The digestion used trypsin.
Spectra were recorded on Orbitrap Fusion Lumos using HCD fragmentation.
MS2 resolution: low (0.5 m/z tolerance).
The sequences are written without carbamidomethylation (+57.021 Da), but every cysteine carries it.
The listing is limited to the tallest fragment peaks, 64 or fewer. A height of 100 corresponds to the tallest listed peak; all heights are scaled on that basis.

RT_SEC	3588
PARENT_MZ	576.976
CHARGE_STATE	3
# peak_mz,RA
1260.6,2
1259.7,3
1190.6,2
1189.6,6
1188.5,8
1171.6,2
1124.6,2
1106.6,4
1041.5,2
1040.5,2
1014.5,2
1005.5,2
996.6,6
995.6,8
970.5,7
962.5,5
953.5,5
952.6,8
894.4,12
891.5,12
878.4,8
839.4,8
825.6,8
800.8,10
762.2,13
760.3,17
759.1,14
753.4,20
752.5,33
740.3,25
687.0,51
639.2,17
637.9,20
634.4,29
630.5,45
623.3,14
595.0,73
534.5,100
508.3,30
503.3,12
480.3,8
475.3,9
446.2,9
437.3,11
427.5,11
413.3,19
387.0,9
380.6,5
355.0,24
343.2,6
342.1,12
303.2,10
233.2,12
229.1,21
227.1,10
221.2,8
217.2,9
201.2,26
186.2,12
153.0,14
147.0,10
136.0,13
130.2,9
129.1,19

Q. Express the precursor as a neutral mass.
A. Taking the proton mass 1.00728 off the m/z and then multiplying by 3 gives 1727.906 Da.

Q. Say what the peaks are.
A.
147.0 y1
303.2 y2
503.3 y4
634.4 y5
962.5 y8
1188.5 y10
595.0 y10^2
1259.7 y11
630.5 y11^2
687.0 y12^2
752.5 y13^2
800.8 y14^2
534.5 y14^3
129.1 b2 or y1-18
1189.6 y10 M+1
1260.6 y11 M+1

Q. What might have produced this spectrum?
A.
1) GAPMLAPENTLMSLRK 99%

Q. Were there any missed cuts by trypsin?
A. Missed after R15; count 1.

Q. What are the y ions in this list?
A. y1, y2, y4, y5, y8, y10, y11, y12, y13 and y14.